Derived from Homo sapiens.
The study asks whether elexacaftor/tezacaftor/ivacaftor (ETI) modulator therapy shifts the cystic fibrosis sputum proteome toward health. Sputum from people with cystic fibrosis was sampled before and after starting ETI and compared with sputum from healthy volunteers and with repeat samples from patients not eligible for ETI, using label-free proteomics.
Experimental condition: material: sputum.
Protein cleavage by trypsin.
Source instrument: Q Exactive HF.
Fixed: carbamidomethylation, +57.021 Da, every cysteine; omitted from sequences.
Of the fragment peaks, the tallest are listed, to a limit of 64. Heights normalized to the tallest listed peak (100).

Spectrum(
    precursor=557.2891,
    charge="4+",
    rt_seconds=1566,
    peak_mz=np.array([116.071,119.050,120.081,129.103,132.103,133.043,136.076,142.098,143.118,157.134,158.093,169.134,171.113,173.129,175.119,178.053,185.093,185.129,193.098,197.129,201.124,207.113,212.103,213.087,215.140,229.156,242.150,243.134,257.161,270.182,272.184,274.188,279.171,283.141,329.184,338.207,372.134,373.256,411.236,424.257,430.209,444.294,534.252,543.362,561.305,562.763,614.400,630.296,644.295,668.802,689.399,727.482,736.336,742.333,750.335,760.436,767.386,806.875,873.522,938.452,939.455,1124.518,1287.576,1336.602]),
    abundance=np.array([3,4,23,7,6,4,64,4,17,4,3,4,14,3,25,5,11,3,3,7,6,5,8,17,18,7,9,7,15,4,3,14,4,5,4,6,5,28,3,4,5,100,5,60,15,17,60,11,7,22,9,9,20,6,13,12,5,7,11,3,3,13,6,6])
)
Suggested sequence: PDPNCVDRPVEGYLAVAVVR
Reliability: highly likely, 90%
Competing matches: none found
PTMs: only the fixed ones; Molecular formula: C97H156N28O30S; Theoretical neutral mass: 2225.1263 Da; Share of listed intensity explained: 68%; Backbone bonds with an ion: 9 of 19; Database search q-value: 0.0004; Protein: Lactotransferrin (LTF, P02788); Residues: 442-461; Precursor neutral mass: 2225.127 Da
What each peak is: 175.119: y1 | 274.188: y2 | 373.256: y3 | 444.294: y4 | 543.362: y5 | 272.184: y5 2+ | 614.400: y6 | 727.482: y7 | 213.087: b2 | 1336.602: b12 | 668.802: b12 2+ | 750.335: b13 2+ | 806.875: b14 2+ | 158.093: y1-NH3 | 257.161: y2-NH3 | 873.522: y8-NH3 | 185.093: a2 | 143.118: internal-AV-CO | 157.134: internal-LA-CO | 169.134: internal-PV-CO | 171.113: internal-AV | 185.129: internal-LA | 197.129: internal-PV | 212.103: internal-PN | 242.150: internal-AVA | 270.182: internal-VAV | 372.134: internal-PNC | 742.333: internal-PNCVDR | 133.043: imm(C(cam)) | 136.076: imm(Y)